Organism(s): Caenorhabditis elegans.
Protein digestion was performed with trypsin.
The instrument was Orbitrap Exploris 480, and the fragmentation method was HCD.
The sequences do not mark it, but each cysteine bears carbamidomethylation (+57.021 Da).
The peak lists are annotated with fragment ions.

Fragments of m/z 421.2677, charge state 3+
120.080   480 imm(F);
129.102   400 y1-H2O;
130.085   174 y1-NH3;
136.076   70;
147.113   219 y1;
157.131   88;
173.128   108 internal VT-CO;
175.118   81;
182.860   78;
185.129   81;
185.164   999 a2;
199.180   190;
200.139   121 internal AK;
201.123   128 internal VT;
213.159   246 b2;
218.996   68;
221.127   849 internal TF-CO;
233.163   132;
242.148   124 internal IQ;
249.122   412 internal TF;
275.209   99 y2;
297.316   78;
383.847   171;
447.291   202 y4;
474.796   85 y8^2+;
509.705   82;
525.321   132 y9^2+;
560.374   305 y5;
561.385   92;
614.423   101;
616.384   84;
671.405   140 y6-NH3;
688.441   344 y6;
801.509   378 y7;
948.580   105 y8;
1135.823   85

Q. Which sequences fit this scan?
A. LVTFIQLTAKK - very high

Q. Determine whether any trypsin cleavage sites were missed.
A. 1 in total, after K10.

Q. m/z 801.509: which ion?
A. You are looking at y7 at m/z 801.509, which corresponds to the last 7 residues (IQLTAKK), charge 1+.

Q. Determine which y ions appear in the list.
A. y1, y2, y4, y5, y6, y7, y8 and y9.